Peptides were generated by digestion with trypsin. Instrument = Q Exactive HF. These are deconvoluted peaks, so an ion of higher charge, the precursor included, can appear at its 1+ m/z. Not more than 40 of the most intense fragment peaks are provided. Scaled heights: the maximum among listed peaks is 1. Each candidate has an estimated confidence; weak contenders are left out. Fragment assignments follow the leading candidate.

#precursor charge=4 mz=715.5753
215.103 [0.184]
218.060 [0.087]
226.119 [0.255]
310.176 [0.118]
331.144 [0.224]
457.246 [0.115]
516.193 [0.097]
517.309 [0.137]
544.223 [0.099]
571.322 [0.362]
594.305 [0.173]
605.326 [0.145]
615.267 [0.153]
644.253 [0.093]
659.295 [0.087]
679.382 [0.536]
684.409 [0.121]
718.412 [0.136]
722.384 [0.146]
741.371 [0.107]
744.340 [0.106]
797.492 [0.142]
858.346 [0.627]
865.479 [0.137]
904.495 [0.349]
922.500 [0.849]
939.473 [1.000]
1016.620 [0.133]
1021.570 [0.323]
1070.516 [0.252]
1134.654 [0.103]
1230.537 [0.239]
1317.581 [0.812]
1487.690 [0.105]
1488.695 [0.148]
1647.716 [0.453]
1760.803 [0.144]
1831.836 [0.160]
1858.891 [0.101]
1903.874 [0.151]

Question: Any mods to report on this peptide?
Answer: Yes, record carbamidomethylation on C13 and carbamidomethylation on C17.

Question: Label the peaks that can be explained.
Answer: 215.103 -> b2; 218.060 -> internal-C(cam)G; 310.176 -> y2; 331.144 -> internal-LC(cam)G; 457.246 -> y3; 544.223 -> b5; 594.305 -> y4; 615.267 -> b6; 659.295 -> y10++; 741.371 -> y5; 744.340 -> y12++; 858.346 -> b8; 939.473 -> y7; 1070.516 -> y8; 1230.537 -> y9; 1317.581 -> y10; 1487.690 -> y12; 1488.695 -> y12 isotope; 1647.716 -> y13; 1760.803 -> y14; 1831.836 -> y15

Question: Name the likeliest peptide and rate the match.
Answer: VDVDDAQDVAALC(cam)GISC(cam)MPTFHFYK 0.99

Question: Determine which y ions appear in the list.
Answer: y2, y3, y4, y5, y7, y8, y9, y10, y12, y13, y14 and y15.